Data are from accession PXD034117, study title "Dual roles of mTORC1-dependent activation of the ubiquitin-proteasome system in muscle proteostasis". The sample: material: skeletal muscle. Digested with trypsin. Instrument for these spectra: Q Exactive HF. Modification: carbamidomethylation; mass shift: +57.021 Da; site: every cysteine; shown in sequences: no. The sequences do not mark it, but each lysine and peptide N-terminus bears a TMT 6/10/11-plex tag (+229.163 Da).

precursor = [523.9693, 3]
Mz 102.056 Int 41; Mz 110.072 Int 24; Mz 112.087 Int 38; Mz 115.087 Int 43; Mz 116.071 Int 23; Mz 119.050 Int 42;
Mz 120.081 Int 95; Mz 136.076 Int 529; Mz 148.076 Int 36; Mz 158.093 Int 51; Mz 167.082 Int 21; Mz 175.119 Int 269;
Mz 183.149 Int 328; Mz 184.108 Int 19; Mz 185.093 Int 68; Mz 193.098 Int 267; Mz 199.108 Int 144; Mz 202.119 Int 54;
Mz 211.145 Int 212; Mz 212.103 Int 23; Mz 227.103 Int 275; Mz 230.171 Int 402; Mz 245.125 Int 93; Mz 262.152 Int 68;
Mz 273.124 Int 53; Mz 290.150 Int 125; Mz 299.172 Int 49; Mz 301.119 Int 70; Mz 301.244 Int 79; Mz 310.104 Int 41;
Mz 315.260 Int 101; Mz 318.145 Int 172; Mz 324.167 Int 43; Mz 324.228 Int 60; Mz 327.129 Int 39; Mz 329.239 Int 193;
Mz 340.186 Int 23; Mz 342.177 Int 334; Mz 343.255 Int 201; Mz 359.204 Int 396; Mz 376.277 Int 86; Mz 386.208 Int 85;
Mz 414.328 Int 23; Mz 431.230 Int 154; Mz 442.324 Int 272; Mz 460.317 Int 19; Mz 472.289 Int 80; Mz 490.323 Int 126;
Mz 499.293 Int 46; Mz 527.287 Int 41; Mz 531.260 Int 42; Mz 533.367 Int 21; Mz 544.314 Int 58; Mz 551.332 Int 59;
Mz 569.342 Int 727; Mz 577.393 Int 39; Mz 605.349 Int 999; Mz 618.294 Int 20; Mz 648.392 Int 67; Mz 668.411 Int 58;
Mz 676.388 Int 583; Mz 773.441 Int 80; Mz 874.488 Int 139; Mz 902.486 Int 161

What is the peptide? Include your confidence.
1. LFDAPEVPLPSR | 99%

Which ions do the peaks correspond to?
ion	m/z
b3	605.349
y5	569.342
b4	676.388
whole tag	230.171
y3	359.204
y3-NH3	342.177
internal-PL-CO	183.149
internal-PE	227.103
y1	175.119
internal-PL	211.145
b1	343.255
b6	902.486
internal-PE-CO	199.108
a6	874.488
b2	490.323
a1	315.260
imm F	120.081
y2-NH3	245.125
y4	472.289
b5	773.441
internal-PS	185.093
y2	262.152
a4	648.392
y5-H2O	551.332
y6	668.411
y1-NH3	158.093
imm E	102.056
imm R-NH3	112.087
internal-PS-H2O	167.082

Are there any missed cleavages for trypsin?
No missed cleavages.

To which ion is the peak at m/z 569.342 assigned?
m/z 569.342 is y5: the last 5 residues (PLPSR), charge 1+.

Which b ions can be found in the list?
b1, b2, b3, b4, b5 and b6.